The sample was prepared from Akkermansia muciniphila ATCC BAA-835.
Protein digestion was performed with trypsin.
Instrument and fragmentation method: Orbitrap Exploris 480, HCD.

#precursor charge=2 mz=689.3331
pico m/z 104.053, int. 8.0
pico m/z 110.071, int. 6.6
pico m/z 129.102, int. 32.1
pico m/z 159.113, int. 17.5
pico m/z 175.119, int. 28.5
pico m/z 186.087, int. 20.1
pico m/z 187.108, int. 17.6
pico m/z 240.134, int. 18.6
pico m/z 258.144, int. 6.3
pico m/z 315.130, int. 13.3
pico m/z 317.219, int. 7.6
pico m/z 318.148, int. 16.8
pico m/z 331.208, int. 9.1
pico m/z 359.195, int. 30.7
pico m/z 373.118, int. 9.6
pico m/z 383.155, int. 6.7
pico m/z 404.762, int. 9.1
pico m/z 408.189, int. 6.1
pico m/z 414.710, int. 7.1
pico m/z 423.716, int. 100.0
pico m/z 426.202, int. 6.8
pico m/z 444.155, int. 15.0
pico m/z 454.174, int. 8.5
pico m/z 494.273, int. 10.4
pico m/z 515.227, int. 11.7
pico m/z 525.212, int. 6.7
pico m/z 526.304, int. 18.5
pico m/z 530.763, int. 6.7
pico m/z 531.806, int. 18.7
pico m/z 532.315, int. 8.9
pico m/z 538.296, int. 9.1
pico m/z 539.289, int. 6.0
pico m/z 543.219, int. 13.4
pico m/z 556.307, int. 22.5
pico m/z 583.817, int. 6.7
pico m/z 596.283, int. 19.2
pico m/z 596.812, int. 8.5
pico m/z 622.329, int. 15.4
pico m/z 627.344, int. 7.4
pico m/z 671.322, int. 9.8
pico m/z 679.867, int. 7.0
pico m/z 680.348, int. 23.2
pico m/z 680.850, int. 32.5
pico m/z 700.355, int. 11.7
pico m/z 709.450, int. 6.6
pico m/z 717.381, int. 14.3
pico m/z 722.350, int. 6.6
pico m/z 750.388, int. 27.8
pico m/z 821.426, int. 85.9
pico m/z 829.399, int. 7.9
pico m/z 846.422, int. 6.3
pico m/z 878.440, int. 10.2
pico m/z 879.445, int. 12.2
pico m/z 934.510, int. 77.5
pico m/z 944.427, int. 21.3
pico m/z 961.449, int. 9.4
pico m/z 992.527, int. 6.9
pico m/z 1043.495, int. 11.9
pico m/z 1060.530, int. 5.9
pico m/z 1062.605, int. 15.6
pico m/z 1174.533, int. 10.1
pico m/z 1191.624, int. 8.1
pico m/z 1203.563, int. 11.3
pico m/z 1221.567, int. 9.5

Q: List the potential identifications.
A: SVMVDEGPTMRR - secure

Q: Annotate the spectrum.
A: immonium M (104.05), a2 (159.11), y1 (175.12), b2 (187.11), b3 (318.15), y6++ (359.20), y7-H2O++ (414.71), y7++ (423.72), y9++ (530.76), y10++ (596.28), y6-NH3 (700.36), y6 (717.38), y7-NH3 (829.40), y7 (846.42), y8-NH3 (944.43), y8 (961.45), y9-NH3 (1043.50), y10-NH3 (1174.53)

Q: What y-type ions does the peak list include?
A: y1, y6, y7, y8, y9 and y10.

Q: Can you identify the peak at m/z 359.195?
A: At m/z 359.195 the ion is y6++, which denotes the last 6 residues (GPTMRR), charge 2+.